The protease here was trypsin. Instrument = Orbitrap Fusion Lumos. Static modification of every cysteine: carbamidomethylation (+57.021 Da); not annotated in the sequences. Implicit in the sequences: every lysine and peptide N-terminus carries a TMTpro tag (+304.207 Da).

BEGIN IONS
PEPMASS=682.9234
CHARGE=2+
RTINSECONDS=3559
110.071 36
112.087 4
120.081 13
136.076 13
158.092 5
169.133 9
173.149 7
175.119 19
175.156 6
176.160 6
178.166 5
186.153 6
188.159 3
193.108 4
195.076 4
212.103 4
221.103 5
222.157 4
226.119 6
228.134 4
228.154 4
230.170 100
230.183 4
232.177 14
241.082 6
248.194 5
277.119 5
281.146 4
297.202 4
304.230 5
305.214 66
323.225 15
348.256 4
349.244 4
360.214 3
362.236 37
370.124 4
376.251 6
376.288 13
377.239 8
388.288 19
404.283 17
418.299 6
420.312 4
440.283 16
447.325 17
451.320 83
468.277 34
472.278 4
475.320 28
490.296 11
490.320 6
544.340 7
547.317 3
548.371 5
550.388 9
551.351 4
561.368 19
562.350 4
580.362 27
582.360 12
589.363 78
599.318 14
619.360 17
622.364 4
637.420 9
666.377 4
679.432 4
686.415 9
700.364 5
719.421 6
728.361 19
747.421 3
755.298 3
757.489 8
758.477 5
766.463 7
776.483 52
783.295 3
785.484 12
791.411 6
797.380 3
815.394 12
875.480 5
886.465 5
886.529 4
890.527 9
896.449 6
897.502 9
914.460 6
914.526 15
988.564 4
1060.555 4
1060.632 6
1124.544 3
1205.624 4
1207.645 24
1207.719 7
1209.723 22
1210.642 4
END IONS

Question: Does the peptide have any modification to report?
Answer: No.

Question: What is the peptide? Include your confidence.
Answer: GLNPVEK [very strong]

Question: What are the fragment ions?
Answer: 305.214 cleaved tag, 362.236 b1, 447.325 a2, 451.320 y1, 475.320 b2, 561.368 a3, 562.350 y2-H2O, 580.362 y2, 589.363 b3, 679.432 y3, 686.415 b4, 757.489 a5, 758.477 y4-H2O, 776.483 y4, 785.484 b5, 886.529 a6, 890.527 y5, 897.502 b6-NH3, 914.526 b6

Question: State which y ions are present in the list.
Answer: y1, y2, y3, y4 and y5.

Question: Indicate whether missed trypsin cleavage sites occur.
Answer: There are none.

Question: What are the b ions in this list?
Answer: b1, b2, b3, b4, b5 and b6.

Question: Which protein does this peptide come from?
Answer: Kinesin-like protein KIF11 (Kif11, Q6P9P6), residues 1022 to 1028.